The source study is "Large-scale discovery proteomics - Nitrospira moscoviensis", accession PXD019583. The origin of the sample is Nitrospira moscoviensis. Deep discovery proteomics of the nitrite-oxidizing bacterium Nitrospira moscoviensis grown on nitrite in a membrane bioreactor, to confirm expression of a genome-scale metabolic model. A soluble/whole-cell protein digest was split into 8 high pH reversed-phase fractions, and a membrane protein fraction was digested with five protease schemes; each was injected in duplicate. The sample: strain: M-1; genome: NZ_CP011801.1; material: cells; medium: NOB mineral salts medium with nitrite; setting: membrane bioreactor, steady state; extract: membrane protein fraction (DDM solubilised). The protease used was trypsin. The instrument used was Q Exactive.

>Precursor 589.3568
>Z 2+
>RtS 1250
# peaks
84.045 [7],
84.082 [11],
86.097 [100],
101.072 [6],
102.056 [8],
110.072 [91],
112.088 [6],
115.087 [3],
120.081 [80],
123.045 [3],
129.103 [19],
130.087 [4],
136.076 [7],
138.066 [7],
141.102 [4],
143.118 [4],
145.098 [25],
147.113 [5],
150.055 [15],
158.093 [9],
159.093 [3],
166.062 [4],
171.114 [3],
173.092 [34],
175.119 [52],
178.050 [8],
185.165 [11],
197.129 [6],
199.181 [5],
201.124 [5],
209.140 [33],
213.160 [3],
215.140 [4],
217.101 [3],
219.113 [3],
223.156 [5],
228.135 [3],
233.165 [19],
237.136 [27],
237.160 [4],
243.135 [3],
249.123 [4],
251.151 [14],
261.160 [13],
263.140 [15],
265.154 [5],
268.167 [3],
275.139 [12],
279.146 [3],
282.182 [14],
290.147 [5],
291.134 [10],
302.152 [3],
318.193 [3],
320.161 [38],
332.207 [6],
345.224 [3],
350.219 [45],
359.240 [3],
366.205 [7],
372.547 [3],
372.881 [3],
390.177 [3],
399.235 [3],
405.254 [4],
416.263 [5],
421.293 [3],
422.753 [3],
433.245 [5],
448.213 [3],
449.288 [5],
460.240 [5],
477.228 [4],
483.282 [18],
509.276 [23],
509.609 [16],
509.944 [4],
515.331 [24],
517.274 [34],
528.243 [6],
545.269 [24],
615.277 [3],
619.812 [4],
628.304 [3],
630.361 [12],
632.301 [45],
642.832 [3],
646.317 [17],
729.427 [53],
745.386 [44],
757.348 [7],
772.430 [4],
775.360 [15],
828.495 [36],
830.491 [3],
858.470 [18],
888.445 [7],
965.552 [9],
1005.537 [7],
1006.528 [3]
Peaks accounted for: y1+ +R at 175.119 | y3+ +GL at 345.224 | y4+ +A at 416.263 | y5+ +V at 515.331 | y6+ +D at 630.361 | y7+ +V at 729.427 | y8+ +V at 828.495 | y9+ +H at 965.552 | y9++ at 483.282 | b2+ +VL at 213.160 | b3+ +H at 350.219 | b4+ +V at 449.288 | y1-NH3+ at 158.093 | y4-NH3+ at 399.235 | b3-H2O+ at 332.207 | a2+ at 185.165 | a4+ at 421.293 | int. VAG at 228.135 | Imm-L/I at 86.097 | Imm-H at 110.072 | Imm-R-NH3 at 112.088
Assignment: VLHVVDVAGLR (firm, 99%)
Calculated monoisotopic mass: 1176.6979 Da
Precursor error: +1.0 ppm
From protein: Putative Universal stress protein UspA (NITMOv2_3819, A0A0K2GH77)
Protein positions: 33-43
Taxon: Nitrospira moscoviensis
Apparently also in the isolation window: TAFLISPGSER [z=2] - b2+ at 173.092 | b3+ at 320.161 | b4+ at 433.245 | y4+ at 448.213 | y5+ at 545.269 | y6+ at 632.301 | y7+ at 745.386 | y8+ at 858.470 | y9+ at 1005.537